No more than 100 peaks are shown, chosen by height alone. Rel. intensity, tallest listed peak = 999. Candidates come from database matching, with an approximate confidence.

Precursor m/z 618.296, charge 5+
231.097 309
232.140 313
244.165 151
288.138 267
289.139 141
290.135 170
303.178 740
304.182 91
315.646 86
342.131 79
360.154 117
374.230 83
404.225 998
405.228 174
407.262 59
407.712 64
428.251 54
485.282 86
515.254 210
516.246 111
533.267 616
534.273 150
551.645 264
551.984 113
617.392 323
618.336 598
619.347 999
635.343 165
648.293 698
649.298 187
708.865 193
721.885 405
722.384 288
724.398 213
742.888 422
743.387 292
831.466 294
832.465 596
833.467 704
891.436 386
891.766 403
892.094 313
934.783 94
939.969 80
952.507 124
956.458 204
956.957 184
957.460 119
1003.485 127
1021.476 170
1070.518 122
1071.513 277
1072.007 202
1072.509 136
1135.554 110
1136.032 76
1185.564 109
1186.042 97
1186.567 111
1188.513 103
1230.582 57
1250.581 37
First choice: NATEFDFEKDKYDIRIPEDLDETAGR
Estimated probability: 90%
Also possible: none
Mods: none | Formula: C134H203N35O49 | Calculated monoisotopic mass: 3086.4469 Da | Residues whose order the peaks leave open: N1-E4, F5-K9, D10-D13, I14-L20, G25-R26
Matched peaks: y2 232.140, y3 303.178, y4 404.225, y5 533.267, y6 648.293, y13++ 742.888, y17++ 1003.485, y22+++ 891.436, y5-H2O 515.254, y5-NH3 516.246, y6-H2O++ 315.646, int TE 231.097, int PED 342.131, y3 isotope 304.182, y4 isotope 405.228, y5 isotope 534.273, y6 isotope 649.298, y13++ isotope 743.387, y22+++ isotope 891.766, y22+++ 2nd isotope 892.094

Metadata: The sample was obtained from Mus musculus. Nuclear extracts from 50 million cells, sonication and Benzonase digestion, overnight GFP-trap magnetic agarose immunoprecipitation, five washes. Experimental condition: material: nuclear extract; extract: GFP-trap immunoprecipitate. Peptides were generated by digestion with trypsin. The instrument was Q Exactive HF-X, and the fragmentation method was HCD.